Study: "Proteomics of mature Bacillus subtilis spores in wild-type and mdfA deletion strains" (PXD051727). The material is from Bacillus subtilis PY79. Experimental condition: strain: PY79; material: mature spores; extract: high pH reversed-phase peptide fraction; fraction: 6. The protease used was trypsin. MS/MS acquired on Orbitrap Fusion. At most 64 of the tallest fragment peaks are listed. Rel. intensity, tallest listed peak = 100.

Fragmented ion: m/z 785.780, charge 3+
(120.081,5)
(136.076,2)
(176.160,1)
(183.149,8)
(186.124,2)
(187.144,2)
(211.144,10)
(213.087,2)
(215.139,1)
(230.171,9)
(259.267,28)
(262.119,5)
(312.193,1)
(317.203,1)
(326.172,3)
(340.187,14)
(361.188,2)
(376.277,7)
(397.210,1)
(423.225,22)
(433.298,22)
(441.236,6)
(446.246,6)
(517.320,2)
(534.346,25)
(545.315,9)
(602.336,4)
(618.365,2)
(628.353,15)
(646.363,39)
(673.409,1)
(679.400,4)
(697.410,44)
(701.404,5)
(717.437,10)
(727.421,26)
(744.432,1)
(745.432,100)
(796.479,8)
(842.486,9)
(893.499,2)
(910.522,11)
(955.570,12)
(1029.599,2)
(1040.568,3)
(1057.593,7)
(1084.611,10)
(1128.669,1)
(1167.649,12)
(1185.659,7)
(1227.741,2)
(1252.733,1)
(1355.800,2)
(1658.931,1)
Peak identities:
ion	m/z
y1	376.277
y2	433.298
y3	534.346
y4	697.410
y5	796.479
y6	910.522
y7	1057.593
b1	317.203
b2	446.246
b3	545.315
b4	646.363
b5	745.432
b6	842.486
b7	955.570
b8	1084.611
b9	1185.659
b13	1658.931
y4-H2O	679.400
y6-NH3	893.499
y7-NH3	1040.568
b4-H2O	628.353
b5-H2O	727.421
b9-H2O	1167.649
a3	517.320
a4	618.365
a5	717.437
PL-CO internal	183.149
TL-CO internal	187.144
PL internal	211.144
TL internal	215.139
FN internal	262.119
PLE internal	340.187
FNV internal	361.188
PLET internal	441.236
immonium F	120.081
immonium Y	136.076
cleaved tag	230.171
Possible peptides: {"(tmt)-SEVTVPLETLFNVYTGK(tmt)": "99%"}
Calculated monoisotopic mass: 2354.3139 Da; Cleavages seen: 16 of 16; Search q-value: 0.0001; Residues the ladder does not order: none